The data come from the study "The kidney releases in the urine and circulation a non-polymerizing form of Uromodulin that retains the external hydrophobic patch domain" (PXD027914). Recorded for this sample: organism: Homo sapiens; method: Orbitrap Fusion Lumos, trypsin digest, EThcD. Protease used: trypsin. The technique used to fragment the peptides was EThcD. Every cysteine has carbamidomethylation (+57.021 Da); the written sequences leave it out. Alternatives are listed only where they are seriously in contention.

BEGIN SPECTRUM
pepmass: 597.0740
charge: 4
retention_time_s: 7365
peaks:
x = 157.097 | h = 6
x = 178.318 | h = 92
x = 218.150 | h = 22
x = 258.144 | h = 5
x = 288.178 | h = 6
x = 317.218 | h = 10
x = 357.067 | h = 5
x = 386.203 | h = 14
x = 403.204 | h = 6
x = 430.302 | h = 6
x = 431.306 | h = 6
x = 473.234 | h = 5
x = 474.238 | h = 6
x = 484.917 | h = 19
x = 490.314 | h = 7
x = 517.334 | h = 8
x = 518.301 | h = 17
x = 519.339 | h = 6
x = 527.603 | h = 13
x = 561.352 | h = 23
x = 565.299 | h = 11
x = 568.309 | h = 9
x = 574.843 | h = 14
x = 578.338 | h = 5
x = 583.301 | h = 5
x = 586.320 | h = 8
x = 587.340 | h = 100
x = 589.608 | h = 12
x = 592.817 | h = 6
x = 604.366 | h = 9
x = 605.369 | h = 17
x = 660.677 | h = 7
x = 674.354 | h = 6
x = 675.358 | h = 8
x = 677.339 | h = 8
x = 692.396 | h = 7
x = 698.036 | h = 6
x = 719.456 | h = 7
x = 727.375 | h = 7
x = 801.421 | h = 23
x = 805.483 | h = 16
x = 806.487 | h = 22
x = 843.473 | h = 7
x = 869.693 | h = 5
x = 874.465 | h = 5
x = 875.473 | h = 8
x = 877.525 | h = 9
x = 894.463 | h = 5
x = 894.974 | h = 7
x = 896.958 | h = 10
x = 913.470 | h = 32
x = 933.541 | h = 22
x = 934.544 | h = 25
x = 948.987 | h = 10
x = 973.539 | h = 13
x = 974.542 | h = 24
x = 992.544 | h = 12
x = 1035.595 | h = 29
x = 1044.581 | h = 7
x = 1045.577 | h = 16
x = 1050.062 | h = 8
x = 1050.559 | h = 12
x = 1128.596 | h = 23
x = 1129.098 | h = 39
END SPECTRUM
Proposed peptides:
- RGGDLGEVRPGQMVGAIDAVIFK | 99%
PTMs: none | Formula: C104H173N31O31S | Theoretical neutral mass: 2384.2634 Da | Cleavages seen: 11 of 22 | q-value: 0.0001
Identified fragments: 288.178 c3; 403.204 c4; 484.917 b14+++; 490.314 z4; 527.603 b16+++; 561.352 z5; 565.299 b17+++; 592.817 precursor-NH3++++; 677.339 b13++; 692.396 y6; 698.036 b21+++; 801.421 c8; 805.483 y7; 913.470 c18++; 933.541 y9; 934.544 y9 isotope; 948.987 c19++; 992.544 z19++; 1050.062 z20++; 1050.559 z20++ isotope; 1128.596 c22++; 1129.098 c22++ isotope